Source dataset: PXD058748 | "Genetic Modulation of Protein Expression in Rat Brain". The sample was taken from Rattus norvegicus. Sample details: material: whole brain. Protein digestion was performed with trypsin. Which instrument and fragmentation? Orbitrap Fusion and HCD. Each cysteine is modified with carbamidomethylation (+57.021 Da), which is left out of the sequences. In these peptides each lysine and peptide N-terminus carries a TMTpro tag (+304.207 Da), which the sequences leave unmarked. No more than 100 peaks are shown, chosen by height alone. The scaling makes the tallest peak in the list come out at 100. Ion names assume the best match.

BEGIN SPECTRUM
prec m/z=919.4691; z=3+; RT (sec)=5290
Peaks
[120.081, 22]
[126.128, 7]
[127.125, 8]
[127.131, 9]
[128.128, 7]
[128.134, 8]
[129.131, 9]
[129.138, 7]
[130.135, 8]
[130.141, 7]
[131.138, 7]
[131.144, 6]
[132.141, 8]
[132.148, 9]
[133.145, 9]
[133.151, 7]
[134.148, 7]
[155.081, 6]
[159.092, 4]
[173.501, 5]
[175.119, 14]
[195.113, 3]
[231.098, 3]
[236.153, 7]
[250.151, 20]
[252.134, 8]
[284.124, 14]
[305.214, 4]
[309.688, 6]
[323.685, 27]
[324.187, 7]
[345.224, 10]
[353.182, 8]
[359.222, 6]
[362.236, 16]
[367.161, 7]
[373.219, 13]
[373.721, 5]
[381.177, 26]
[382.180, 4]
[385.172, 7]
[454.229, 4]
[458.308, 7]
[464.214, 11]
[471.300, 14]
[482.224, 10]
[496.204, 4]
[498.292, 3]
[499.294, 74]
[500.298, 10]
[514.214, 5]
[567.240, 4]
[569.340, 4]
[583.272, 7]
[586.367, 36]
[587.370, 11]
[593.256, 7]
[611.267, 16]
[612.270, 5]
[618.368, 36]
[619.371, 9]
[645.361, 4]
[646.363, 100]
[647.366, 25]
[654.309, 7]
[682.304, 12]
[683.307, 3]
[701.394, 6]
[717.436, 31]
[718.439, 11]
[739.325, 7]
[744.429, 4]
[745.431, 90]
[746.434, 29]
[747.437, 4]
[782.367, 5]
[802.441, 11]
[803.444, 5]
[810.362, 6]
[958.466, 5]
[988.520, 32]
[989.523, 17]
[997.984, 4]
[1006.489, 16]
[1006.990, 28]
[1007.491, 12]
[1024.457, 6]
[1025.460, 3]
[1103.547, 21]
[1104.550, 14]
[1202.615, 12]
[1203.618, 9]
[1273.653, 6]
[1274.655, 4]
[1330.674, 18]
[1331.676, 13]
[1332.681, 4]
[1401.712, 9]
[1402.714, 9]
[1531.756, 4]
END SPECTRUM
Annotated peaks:
y1 +R 175.119
y3 +GL 345.224
y4 +L 458.308
y5 +Q 586.367
y6 +D 701.394
y7 +T 802.441
y8 +W 988.520
y9 +D 1103.547
y10 +V 1202.615
y11 +A 1273.653
y12 +G 1330.674
y13 +A 1401.712
y19++ 1006.489
b1 +G 362.236
b2 +H 499.294
b2++ 250.151
b3 +F 646.363
b3++ 323.685
b4 +V 745.431
b4++ 373.219
y5-NH3 569.340
y19-NH3++ 997.984
a2 471.300
a3 618.368
a4 717.436
int PG 155.081
int PP 195.113
int ET 231.098
int PPG 252.134
int PGE 284.124
int PPGE 381.177
int PGET 385.172
int PPGET 482.224
int PGETE 514.214
int PPGETE 611.267
imm(F) 120.081
imm(W) 159.092
whole tag 305.214
tag reporter 126.128
tag reporter 127.125
tag reporter 127.131
tag reporter 128.128
tag reporter 128.134
tag reporter 129.131
tag reporter 129.138
tag reporter 130.135
tag reporter 130.141
tag reporter 131.138
tag reporter 131.144
tag reporter 132.141
tag reporter 132.148
tag reporter 133.145
tag reporter 133.151
tag reporter 134.148
b3++ isotope 324.187
b4++ isotope 373.721
int PPGE isotope 382.180
b2 isotope 500.298
y5 isotope 587.370
int PPGETE isotope 612.270
a3 isotope 619.371
b3 isotope 647.366
a4 isotope 718.439
b4 isotope 746.434
b4 2nd isotope 747.437
y7 isotope 803.444
y8 isotope 989.523
y19++ isotope 1006.990
y19++ 2nd isotope 1007.491
y9 isotope 1104.550
y10 isotope 1203.618
y11 isotope 1274.655
y12 isotope 1331.676
y12 2nd isotope 1332.681
y13 isotope 1402.714
ID: GHFVPPGETEAGAVDWTDQLGLR (confident, 99%)
Molecular formula: C117[13C]7H187N31[15N]2O38
Error: -1.3 ppm
Intensity explained: 89%
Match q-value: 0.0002
Precursor neutral mass: 2755.385 Da
Order taken from the database: P5-E10, G21-L22